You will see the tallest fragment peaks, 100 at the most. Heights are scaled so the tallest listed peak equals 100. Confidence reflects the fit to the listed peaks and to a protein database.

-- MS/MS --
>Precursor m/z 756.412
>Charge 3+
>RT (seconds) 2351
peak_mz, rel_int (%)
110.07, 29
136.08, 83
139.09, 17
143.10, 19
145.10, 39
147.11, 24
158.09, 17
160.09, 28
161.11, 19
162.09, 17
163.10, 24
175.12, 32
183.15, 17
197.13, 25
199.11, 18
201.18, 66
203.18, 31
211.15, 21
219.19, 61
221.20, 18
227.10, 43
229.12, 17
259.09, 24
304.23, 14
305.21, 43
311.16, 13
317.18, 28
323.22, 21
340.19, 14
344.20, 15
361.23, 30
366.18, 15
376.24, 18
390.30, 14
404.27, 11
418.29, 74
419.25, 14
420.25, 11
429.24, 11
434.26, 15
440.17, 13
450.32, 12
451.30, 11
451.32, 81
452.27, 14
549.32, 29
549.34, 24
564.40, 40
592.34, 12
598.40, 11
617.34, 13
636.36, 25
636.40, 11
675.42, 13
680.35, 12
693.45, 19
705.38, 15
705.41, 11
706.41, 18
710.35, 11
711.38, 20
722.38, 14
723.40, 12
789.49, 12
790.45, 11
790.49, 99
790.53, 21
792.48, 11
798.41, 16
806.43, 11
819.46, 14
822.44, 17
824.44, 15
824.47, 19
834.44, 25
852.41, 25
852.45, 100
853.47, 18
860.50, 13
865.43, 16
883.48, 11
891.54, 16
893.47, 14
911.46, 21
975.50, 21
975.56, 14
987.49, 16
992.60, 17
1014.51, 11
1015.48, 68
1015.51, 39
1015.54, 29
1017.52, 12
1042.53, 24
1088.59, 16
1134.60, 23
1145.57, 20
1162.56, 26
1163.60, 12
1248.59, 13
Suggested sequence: [+304.2054]-IMSSEYFITTPEIK[+304.2054]
Estimated probability: 99%
Could also be: -
Molecular formula: C90[13C]14H167N21[15N]2O30S
Calculated mass: 2266.2380 Da
Bonds covered: 13 of 13
Residues the ladder does not order: none
Fragment annotation: 451.32 = y1 | 564.40 = y2 | 693.45 = y3 | 790.49 = y4 | 891.54 = y5 | 992.60 = y6 | 418.29 = b1 | 549.34 = b2 | 636.36 = b3 | 723.40 = b4 | 852.45 = b5 | 1015.51 = b6 | 1162.56 = b7 | 675.42 = y3-H2O | 975.56 = y6-NH3 | 705.38 = b4-H2O | 834.44 = b5-H2O | 390.30 = a1 | 136.08 = imm Y

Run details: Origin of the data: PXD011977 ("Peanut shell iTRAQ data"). Source species: Arachis hypogaea. Sample details: run type: fraction series; material: shell; extract: high-pH reversed-phase peptide fraction; itraq channels: mixed treatment conditions. The enzyme used for digestion was trypsin. Measured on TripleTOF 5600.